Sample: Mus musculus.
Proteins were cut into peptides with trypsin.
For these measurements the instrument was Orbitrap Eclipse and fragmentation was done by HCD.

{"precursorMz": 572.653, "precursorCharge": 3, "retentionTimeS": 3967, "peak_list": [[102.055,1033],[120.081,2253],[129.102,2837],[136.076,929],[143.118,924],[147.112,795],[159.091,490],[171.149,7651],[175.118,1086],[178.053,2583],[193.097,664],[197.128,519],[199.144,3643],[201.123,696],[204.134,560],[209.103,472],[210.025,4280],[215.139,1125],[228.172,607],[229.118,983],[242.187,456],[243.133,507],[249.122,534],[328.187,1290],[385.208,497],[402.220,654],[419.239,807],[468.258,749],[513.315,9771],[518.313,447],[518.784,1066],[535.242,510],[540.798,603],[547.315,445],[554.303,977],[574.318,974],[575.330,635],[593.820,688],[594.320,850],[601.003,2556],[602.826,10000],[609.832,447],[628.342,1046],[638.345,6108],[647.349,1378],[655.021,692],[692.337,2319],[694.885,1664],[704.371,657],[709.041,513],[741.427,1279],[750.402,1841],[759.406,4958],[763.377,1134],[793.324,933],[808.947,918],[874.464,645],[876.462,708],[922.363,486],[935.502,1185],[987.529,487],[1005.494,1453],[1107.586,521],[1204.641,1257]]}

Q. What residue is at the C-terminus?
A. That is arginine (R).

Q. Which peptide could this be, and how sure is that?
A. VVEIAPATH(cam)LDPQLR (fairly confident)

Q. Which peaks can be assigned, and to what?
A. 602.826 [y10^2], 513.315 [y4], 171.149 [a2], 638.345 [y11^2], 759.406 [y13^2], 199.144 [b2], 692.337 [int PATH(cam)LD], 750.402 [y13-H2O^2], 694.885 [y12^2], 328.187 [b3], 741.427 [y6], 1204.641 [y10], 935.502 [y7], 215.139 [int EI-CO], 175.118 [y1], 518.784 [y8^2], 628.342 [y5], 102.055 [imm E], 229.118 [int VE], 554.303 [y9^2], 808.947 [y14^2], 594.320 [y10-NH3^2], 468.258 [y7^2], 201.123 [int VE-CO], 593.820 [y10-H2O^2], 1107.586 [y9], 243.133 [int EI]

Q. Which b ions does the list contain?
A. b2 and b3.

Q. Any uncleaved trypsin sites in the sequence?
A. There are none.

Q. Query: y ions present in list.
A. y1, y4, y5, y6, y7, y8, y9, y10, y11, y12, y13 and y14.